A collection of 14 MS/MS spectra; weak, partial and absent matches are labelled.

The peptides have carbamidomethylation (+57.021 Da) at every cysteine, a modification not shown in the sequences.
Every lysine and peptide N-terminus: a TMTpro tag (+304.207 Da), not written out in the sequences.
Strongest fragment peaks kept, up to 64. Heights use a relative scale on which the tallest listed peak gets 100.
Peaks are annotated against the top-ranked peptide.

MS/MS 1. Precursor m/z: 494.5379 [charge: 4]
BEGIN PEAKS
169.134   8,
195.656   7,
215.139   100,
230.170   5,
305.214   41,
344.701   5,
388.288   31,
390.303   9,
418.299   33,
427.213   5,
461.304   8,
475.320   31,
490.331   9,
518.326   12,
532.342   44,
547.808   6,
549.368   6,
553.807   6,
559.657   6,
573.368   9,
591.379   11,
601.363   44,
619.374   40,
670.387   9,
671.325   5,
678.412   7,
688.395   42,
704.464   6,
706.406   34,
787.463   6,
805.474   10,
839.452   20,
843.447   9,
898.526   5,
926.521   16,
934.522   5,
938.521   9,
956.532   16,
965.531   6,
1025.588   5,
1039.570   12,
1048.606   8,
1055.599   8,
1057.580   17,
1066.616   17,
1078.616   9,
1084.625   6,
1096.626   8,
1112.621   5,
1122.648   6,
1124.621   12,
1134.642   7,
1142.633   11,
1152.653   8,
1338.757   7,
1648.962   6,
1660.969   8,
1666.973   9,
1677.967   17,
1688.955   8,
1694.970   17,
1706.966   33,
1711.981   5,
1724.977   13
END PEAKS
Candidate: none found

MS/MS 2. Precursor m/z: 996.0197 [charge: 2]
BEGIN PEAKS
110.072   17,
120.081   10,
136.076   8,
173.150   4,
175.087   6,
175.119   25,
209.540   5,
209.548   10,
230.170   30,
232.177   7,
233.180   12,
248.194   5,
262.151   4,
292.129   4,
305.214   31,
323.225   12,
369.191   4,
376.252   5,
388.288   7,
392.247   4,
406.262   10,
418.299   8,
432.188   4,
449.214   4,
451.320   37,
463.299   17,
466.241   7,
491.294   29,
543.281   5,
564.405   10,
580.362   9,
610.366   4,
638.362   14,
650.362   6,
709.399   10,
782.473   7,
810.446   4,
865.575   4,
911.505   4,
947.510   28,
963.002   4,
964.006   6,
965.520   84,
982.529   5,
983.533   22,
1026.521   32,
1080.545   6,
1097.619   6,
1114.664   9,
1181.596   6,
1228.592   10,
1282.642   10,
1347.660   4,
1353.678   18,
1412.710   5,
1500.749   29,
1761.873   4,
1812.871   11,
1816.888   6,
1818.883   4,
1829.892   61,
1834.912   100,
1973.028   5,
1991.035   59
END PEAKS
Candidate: no peptide assigned

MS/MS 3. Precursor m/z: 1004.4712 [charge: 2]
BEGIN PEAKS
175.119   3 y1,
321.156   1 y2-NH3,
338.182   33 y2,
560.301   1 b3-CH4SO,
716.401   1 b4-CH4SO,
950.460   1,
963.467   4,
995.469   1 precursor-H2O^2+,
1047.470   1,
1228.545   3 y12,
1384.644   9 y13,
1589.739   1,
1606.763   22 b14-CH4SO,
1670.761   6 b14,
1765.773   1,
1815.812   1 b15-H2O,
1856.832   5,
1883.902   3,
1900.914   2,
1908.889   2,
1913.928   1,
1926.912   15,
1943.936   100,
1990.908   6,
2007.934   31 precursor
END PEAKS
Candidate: GM[Oxidation]DRPSSSASTASDYR
Confidence: probable
Alternative assignments: none found
Bond coverage: 4 of 15
Species: Python bivittatus

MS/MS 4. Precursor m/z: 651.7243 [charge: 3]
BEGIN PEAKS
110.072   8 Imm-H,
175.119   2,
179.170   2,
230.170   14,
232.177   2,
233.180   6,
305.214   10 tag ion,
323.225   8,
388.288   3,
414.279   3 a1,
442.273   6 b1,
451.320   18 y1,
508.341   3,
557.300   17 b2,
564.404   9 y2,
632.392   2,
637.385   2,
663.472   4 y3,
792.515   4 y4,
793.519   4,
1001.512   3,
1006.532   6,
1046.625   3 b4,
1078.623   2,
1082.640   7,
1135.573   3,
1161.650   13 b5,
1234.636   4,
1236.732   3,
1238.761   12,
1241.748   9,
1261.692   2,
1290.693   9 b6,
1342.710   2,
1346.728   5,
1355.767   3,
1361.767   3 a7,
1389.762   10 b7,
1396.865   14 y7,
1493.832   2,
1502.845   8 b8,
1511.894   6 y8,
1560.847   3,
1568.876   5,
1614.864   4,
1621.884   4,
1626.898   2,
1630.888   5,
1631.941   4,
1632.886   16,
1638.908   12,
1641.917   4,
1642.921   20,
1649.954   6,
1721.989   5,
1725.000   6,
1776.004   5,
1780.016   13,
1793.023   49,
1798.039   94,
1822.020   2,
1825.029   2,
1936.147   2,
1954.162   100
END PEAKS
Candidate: HDGKDEVIK
Confidence: confident
Alternative assignments: none found
Bond coverage: 7 of 8
Species: Python bivittatus

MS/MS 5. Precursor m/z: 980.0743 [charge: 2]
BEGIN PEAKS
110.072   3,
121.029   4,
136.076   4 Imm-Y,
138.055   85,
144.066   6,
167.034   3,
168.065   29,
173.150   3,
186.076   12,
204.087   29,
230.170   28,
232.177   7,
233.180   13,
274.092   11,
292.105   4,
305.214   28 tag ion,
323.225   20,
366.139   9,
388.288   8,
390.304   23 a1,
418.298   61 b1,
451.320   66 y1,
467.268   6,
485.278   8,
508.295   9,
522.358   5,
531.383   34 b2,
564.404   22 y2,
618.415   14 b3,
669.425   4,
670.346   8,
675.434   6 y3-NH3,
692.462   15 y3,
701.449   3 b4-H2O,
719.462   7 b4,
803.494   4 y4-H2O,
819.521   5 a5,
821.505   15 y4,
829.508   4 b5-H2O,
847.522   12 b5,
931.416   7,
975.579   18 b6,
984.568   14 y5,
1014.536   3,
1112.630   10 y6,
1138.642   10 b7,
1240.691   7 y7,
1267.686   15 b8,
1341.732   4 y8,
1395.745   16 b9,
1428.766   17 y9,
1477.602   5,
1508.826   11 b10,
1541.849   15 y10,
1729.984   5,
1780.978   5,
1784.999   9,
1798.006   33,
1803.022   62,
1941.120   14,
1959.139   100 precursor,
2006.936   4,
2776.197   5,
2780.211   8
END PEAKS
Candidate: IISTQQYEQLK
Confidence: confident
Alternative assignments: none found
Bond coverage: 10 of 10
Species: Python bivittatus

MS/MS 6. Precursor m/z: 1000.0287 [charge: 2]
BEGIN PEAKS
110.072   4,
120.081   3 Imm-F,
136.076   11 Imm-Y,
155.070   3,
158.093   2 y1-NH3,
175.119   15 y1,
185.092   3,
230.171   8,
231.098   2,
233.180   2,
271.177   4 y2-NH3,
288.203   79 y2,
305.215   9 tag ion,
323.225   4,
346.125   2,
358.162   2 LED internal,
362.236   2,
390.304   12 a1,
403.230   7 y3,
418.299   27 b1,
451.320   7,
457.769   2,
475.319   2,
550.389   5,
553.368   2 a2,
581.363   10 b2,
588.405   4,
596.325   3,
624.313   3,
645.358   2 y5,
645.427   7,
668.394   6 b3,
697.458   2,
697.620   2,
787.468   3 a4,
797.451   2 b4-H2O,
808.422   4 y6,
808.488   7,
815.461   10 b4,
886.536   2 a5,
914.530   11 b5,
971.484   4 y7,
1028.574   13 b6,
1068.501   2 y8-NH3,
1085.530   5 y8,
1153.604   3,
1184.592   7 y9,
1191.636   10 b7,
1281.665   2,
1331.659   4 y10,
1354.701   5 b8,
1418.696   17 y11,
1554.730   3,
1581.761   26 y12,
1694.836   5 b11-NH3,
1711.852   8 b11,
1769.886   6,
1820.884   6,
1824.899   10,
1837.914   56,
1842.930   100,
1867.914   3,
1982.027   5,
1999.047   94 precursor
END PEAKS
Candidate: LYSFVNYYLEDLR
Confidence: confident
Alternative assignments: none found
Bond coverage: 11 of 12
Species: Python bivittatus

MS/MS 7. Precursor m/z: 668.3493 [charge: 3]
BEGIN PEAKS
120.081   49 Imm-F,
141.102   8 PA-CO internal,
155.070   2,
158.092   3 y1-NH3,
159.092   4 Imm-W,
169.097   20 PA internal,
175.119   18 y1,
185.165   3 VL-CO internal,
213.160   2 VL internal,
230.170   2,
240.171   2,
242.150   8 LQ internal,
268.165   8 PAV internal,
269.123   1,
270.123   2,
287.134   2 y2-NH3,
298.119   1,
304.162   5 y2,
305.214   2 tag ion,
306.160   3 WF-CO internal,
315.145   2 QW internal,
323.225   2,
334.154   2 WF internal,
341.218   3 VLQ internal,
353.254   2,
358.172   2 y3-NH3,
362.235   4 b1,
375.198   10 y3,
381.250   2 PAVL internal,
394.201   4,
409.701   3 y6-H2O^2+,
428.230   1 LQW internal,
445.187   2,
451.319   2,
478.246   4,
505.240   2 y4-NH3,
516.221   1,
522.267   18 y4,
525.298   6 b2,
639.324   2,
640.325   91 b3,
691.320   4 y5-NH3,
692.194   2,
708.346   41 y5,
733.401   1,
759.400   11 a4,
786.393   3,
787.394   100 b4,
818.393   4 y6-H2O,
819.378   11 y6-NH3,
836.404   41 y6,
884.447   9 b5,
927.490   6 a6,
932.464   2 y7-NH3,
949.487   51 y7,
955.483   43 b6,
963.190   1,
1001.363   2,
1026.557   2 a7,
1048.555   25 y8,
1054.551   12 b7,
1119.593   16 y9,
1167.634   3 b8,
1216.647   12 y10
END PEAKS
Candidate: GYDFPAVLQWFAER
Confidence: confident
Alternative assignments: none found
Bond coverage: 13 of 13
Species: Python bivittatus

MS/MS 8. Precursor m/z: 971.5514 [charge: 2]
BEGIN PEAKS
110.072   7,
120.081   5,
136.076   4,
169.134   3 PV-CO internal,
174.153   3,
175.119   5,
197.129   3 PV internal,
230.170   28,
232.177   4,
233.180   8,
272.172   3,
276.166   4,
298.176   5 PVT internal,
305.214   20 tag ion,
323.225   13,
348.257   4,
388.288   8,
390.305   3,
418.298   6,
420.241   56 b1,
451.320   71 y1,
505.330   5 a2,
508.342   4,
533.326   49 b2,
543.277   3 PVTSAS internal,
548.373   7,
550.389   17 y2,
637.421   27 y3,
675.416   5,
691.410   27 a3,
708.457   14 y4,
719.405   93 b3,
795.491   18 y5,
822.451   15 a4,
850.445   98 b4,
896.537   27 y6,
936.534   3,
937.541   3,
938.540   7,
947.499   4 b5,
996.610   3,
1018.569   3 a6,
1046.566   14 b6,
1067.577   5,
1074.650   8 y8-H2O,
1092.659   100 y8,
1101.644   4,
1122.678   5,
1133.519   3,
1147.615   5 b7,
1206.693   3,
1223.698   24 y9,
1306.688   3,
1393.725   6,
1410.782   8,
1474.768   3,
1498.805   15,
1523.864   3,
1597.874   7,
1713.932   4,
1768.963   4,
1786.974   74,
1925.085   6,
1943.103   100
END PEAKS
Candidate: DLWMPVTSASVK
Confidence: confident
Alternative assignments: none found
Bond coverage: 11 of 11
Species: Python bivittatus

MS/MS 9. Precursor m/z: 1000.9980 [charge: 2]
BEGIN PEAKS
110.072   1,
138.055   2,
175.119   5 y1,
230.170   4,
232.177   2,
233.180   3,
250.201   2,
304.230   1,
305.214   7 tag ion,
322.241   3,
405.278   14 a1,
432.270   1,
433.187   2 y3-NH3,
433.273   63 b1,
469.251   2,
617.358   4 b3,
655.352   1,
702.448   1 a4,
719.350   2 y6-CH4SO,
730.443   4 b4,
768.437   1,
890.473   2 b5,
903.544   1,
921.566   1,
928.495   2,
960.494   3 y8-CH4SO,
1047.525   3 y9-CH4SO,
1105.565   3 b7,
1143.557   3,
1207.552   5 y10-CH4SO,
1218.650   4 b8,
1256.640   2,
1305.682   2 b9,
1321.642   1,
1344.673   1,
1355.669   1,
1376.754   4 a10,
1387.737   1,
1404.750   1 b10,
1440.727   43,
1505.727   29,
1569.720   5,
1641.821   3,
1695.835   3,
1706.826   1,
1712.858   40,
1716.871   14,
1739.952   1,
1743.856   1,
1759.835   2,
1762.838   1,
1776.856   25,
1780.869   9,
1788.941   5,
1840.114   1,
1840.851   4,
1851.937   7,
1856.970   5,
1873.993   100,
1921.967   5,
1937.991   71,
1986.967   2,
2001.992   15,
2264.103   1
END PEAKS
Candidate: QPSLCSQLSVM[Oxidation]QM[Oxidation]R
Confidence: confident
Alternative assignments: none found
Bond coverage: 9 of 13
Species: Python bivittatus

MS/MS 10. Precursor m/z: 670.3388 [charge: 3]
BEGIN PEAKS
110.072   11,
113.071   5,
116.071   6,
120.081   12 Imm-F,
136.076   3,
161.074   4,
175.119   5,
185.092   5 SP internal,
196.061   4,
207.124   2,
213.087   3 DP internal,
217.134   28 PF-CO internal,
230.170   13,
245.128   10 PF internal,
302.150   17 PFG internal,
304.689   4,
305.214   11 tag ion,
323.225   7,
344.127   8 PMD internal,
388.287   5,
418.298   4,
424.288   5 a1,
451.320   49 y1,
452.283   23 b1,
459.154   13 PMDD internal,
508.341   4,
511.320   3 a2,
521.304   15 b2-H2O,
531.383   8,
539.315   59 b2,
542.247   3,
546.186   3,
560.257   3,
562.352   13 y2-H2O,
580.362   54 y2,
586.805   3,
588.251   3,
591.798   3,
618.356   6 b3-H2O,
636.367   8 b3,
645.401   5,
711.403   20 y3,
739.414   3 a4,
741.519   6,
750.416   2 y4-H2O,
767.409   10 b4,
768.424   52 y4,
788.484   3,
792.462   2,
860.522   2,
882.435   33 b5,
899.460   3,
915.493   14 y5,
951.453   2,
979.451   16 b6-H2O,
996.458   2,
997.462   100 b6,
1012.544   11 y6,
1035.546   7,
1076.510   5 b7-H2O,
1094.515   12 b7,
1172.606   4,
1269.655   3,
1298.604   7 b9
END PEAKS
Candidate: FSPMDDPFGMEK
Confidence: confident
Alternative assignments: none found
Bond coverage: 11 of 11
Species: Python bivittatus

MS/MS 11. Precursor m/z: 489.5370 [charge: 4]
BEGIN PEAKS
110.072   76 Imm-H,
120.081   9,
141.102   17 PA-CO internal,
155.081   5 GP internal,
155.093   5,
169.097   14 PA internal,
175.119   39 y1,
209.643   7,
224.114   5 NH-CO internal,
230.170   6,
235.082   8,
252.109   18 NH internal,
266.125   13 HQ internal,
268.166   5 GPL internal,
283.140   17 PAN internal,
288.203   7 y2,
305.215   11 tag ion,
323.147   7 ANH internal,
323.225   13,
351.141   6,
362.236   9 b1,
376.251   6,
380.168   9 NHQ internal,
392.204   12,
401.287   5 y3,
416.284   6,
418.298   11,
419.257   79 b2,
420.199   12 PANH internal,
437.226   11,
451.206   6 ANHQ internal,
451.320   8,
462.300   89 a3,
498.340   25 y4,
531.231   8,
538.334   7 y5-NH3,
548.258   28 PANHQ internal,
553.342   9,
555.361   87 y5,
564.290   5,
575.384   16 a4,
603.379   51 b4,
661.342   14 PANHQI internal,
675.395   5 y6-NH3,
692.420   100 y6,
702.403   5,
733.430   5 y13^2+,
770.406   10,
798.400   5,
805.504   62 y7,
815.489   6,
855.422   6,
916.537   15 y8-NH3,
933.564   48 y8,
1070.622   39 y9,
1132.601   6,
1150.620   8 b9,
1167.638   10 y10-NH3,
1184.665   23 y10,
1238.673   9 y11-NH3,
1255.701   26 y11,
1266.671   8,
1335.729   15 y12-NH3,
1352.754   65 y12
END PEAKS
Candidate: GGALPANHQIHGPLLR
Confidence: confident
Alternative assignments: none found
Bond coverage: 15 of 15
Species: Python bivittatus

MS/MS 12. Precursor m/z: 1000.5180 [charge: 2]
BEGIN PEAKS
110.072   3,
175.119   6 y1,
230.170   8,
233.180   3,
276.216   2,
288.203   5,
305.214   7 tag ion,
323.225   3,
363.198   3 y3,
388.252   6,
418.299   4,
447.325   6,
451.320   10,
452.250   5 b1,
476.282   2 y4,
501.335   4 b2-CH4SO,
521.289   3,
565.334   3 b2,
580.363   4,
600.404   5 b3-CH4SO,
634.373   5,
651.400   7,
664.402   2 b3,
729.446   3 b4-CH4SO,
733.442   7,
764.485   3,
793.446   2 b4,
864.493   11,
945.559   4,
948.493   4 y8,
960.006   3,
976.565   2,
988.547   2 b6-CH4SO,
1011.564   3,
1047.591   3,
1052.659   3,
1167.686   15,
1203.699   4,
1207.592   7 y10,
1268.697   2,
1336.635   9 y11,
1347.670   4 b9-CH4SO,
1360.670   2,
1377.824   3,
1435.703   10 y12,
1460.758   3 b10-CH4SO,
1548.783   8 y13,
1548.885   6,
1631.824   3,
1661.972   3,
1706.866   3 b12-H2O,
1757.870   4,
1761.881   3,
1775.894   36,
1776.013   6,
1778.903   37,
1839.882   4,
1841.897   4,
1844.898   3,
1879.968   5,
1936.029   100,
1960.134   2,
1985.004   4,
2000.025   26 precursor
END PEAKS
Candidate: M[Oxidation]IVECVMNNIISTR
Confidence: probable
Alternative assignments: none found
Bond coverage: 8 of 13
Species: Python bivittatus

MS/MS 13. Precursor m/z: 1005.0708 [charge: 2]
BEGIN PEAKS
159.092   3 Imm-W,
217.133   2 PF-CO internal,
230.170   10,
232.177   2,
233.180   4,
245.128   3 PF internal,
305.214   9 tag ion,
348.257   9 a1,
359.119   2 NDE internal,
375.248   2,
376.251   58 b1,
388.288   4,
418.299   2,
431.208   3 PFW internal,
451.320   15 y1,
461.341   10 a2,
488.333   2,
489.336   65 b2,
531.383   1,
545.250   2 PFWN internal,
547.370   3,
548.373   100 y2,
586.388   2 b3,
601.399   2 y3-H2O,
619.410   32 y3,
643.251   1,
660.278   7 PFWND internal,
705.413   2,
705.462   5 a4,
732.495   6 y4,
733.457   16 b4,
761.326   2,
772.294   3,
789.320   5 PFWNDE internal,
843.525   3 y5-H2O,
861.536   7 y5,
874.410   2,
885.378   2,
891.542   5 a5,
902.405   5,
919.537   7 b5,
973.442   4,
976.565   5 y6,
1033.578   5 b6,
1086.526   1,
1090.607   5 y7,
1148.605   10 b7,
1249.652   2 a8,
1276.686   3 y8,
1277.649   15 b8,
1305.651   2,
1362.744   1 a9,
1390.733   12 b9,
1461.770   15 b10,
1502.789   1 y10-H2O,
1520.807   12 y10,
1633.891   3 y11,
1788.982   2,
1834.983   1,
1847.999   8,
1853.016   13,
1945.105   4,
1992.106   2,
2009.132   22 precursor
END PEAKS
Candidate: ALPFWNDEIAPK
Confidence: confident
Alternative assignments: none found
Bond coverage: 11 of 11
Species: Python bivittatus

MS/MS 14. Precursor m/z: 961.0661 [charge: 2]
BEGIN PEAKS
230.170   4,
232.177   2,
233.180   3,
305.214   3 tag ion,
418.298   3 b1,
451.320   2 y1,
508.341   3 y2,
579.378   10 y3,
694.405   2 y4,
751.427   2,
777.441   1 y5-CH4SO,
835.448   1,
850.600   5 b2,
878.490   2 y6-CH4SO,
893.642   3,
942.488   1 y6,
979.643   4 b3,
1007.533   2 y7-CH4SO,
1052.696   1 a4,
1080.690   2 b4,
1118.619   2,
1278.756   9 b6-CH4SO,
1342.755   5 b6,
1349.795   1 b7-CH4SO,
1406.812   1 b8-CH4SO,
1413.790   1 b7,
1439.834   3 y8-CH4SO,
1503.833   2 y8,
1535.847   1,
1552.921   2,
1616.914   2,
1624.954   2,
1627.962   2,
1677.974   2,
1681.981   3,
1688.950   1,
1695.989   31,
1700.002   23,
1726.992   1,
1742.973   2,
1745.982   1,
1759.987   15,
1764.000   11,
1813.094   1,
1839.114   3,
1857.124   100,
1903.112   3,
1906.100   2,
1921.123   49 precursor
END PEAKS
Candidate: LKETM[Oxidation]DAGK
Confidence: probable
Alternative assignments: none found
Bond coverage: 8 of 8
Species: Python bivittatus

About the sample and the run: The sample was taken from Python bivittatus. The study asks how post-prandial cardiac hypertrophy in Burmese pythons regresses during fasting after a meal. Python ventricular tissue from several feeding timepoints (2 pythons per timepoint, 2 preparations per ventricle) was profiled by TMT-based proteomics alongside transcriptomics, and FoxO1 function was tested in cultured cardiomyocytes treated with post-fed python plasma. Proteolysis: trypsin. Mass spectrometer: Q Exactive HF-X. These are deconvoluted peaks, so an ion of higher charge, the precursor included, can appear at its 1+ m/z.